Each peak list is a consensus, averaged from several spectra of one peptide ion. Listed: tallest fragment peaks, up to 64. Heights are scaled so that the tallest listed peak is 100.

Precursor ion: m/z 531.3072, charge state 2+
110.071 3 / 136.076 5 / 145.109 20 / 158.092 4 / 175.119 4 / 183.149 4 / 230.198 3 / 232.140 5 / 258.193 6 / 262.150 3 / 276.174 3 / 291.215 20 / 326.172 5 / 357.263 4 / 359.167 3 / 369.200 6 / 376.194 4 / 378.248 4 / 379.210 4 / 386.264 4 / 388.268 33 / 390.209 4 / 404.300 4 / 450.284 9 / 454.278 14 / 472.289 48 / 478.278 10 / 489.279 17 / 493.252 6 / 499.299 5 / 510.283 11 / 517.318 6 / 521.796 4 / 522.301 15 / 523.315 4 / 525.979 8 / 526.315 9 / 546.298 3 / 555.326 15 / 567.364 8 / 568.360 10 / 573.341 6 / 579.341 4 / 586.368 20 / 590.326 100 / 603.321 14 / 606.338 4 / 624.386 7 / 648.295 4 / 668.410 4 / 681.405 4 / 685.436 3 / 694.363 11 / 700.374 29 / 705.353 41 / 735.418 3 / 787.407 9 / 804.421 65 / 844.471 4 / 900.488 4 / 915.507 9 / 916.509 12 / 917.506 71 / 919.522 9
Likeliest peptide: [+144.1021]-LVDTINSR
How sure: confident, 99%
PTMs: an iTRAQ 4-plex tag on the N-terminus
Chemical formula: C42[13C]3H80N13[15N]O15
Theoretical neutral mass: 1060.5999 Da
Stretches of unproven order: none
What each peak is:
110.071 3 <unknown> / 136.076 5 <unknown> / 145.109 20 <intact tag> / 158.092 4 <y1-NH3> / 175.119 4 <y1> / 183.149 4 <unknown> / 230.198 3 <a1> / 232.140 5 <unknown> / 258.193 6 <b1> / 262.150 3 <y2> / 276.174 3 <unknown> / 291.215 20 <unknown> / 326.172 5 <unknown> / 357.263 4 <b2> / 359.167 3 <y3-NH3> / 369.200 6 <unknown> / 376.194 4 <y3> / 378.248 4 <unknown> / 379.210 4 <unknown> / 386.264 4 <unknown> / 388.268 33 <unknown> / 390.209 4 <unknown> / 404.300 4 <unknown> / 450.284 9 <unknown> / 454.278 14 <b3-H2O> / 472.289 48 <b3> / 478.278 10 <unknown> / 489.279 17 <y4> / 493.252 6 <unknown> / 499.299 5 <unknown> / 510.283 11 <unknown> / 517.318 6 <unknown> / 521.796 4 <unknown> / 522.301 15 <prec-H2O++> / 523.315 4 <unknown> / 525.979 8 <unknown> / 526.315 9 <unknown> / 546.298 3 <unknown> / 555.326 15 <b4-H2O> / 567.364 8 <unknown> / 568.360 10 <unknown> / 573.341 6 <b4> / 579.341 4 <unknown> / 586.368 20 <unknown> / 590.326 100 <y5> / 603.321 14 <unknown> / 606.338 4 <unknown> / 624.386 7 <unknown> / 648.295 4 <unknown> / 668.410 4 <b5-H2O> / 681.405 4 <unknown> / 685.436 3 <unknown> / 694.363 11 <unknown> / 700.374 29 <unknown> / 705.353 41 <y6> / 735.418 3 <unknown> / 787.407 9 <unknown> / 804.421 65 <y7> / 844.471 4 <unknown> / 900.488 4 <unknown> / 915.507 9 <unknown> / 916.509 12 <unknown> / 917.506 71 <unknown> / 919.522 9 <unknown>

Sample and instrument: Taxon: Plasmodium falciparum. How were the ions fragmented? By HCD.